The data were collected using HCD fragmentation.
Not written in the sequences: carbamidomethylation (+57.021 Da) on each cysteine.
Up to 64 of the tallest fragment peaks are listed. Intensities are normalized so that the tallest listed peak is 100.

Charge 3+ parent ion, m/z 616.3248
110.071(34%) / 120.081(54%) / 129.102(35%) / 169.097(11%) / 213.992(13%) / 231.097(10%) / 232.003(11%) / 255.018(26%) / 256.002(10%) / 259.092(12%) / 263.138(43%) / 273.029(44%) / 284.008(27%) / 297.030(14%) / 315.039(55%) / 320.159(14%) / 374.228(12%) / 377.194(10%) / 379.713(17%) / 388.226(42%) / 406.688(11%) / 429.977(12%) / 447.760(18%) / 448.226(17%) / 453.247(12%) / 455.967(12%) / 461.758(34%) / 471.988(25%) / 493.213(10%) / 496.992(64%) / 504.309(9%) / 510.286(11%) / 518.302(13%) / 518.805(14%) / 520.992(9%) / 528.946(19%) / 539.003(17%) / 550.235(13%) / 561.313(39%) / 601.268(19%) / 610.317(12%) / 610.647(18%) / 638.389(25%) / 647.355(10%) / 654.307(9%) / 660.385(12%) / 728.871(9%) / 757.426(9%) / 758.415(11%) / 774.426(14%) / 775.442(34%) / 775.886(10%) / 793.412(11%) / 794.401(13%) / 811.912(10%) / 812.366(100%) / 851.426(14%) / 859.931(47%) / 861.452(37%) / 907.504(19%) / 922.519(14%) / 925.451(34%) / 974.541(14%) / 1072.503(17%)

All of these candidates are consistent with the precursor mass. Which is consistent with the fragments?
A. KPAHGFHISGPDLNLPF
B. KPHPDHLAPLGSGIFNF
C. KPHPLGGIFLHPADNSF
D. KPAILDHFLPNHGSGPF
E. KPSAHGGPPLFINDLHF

D, KPAILDHFLPNHGSGPF.

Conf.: high
Assignments: 263.138 (y2) | 320.159 (y3) | 601.268 (y6) | 812.366 (y8) | 406.688 (y8++) | 925.451 (y9) | 1072.503 (y10) | 775.886 (y14++) | 859.931 (y16++) | 638.389 (b6) | 775.442 (b7) | 388.226 (b7++) | 922.519 (b8) | 461.758 (b8++) | 518.302 (b9++) | 851.426 (y16-NH3++) | 757.426 (b7-H2O) | 758.415 (b7-NH3) | 379.713 (b7-NH3++) | 453.247 (b8-NH3++) | 610.317 (p-H2O+++) | 610.647 (p-NH3+++) | 169.097 (internal PA) | 493.213 (internal PNHGS) | 550.235 (internal PNHGSG) | 110.071 (immonium H) | 120.081 (immonium F) | 518.805 (b9++ isotope)